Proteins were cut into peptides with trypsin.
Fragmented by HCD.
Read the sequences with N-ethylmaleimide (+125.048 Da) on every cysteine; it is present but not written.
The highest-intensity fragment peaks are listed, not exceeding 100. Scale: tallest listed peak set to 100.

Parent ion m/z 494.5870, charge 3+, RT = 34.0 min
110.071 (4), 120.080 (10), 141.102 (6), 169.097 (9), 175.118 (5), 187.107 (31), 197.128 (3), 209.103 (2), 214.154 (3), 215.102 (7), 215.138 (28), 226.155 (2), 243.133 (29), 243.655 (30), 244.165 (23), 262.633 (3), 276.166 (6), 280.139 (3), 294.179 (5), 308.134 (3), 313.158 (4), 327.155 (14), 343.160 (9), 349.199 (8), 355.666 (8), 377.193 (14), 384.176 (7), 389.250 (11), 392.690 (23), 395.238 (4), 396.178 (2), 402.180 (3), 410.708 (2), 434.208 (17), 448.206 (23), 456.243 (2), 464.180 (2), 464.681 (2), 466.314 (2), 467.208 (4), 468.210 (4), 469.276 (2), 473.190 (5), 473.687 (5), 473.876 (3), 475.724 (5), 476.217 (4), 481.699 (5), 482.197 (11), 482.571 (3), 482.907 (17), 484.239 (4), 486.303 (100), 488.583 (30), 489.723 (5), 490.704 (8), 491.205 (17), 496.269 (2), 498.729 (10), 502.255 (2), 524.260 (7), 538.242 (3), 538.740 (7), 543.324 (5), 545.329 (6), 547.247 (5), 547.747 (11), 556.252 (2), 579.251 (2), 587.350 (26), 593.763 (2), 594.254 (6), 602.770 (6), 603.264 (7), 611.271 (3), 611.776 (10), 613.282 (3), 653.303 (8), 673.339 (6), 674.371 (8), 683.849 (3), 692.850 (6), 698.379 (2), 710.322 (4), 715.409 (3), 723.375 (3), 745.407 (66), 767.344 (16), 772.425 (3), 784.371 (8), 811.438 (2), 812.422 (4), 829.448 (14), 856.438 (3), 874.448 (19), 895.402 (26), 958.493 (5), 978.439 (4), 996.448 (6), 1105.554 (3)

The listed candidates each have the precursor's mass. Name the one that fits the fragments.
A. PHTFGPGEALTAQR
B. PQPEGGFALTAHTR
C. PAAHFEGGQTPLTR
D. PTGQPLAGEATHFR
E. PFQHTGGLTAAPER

Option: C; peptide: PAAHFEGGQTPLTR. Matched b and y ions stand at 2 for A, 4 for B, 27 for C, 2 for D and 2 for E.

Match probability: 0.99
Labelled peaks: 175.12 is y1 +R, 276.17 is y2 +T, 389.25 is y3 +L, 486.30 is y4 +P, 243.66 is y4(2+), 587.35 is y5 +T, 294.18 is y5(2+), 715.41 is y6 +Q, 772.43 is y7 +G, 829.45 is y8 +G, 958.49 is y9 +E, 1105.55 is y10 +F, 692.85 is y13(2+) +AAH, 169.10 is b2 +PA, 377.19 is b4 +AH, 524.26 is b5 +F, 262.63 is b5(2+), 653.30 is b6 +E, 327.16 is b6(2+), 710.32 is b7 +G, 355.67 is b7(2+), 767.34 is b8 +G, 384.18 is b8(2+), 895.40 is b9 +Q, 448.21 is b9(2+), 996.45 is b10 +T, 498.73 is b10(2+), 469.28 is y4-17, 698.38 is y6-17, 349.20 is y6-18(2+), 811.44 is y8-18, 812.42 is y8-17, 683.85 is y13-18(2+), 978.44 is b10-18, 489.72 is b10-18(2+), 538.74 is b11-17(2+), 141.10 is a2, 496.27 is a5, 488.58 is parent-18(3+), 197.13 is internal-LT-18, 209.10 is internal-AH, 215.14 is internal-LT, 280.14 is internal-AAH, 110.07 is immonium H, 120.08 is immonium F